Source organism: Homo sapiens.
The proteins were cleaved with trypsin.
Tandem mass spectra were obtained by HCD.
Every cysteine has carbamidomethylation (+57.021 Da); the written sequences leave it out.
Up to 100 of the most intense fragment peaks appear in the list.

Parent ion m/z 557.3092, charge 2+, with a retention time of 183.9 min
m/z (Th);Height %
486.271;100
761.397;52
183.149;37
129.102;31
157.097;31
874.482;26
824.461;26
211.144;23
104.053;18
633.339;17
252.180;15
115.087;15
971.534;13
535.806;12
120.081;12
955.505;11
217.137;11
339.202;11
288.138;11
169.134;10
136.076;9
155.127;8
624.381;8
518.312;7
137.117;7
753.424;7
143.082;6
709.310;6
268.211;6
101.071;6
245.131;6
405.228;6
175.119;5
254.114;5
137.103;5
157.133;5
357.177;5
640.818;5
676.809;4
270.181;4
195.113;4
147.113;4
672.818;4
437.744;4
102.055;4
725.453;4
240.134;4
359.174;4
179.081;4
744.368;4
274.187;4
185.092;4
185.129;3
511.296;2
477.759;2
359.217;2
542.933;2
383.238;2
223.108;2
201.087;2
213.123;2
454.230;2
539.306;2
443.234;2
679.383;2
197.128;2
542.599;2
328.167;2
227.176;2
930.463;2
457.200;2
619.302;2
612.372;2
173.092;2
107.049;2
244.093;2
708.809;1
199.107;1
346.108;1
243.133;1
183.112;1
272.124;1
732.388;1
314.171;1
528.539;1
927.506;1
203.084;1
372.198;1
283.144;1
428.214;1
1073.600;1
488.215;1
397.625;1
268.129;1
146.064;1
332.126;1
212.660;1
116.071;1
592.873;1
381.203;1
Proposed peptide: (+43.01)-VPLQDLMVR
Estimated probability: 99%
Theoretical neutral mass: 1112.6012 Da; Bond coverage: 8 of 8
Marked peaks: 175.12 [y1 +R], 274.19 [y2 +V], 405.23 [y3 +M], 518.31 [y4 +L], 633.34 [y5 +D], 761.40 [y6 +Q], 381.20 [y6²⁺], 874.48 [y7 +L], 437.74 [y7²⁺], 971.53 [y8 +P], 486.27 [y8²⁺], 143.08 [b1 +(+43.01)-V], 240.13 [b2 +P], 744.37 [y6-NH3], 372.20 [y6-H2O²⁺], 477.76 [y8-NH3²⁺], 115.09 [a1], 339.20 [PLQ internal], 357.18 [LQD internal], 454.23 [PLQD internal], 488.22 [QDLM internal], 101.07 [Imm-Q], 104.05 [Imm-M]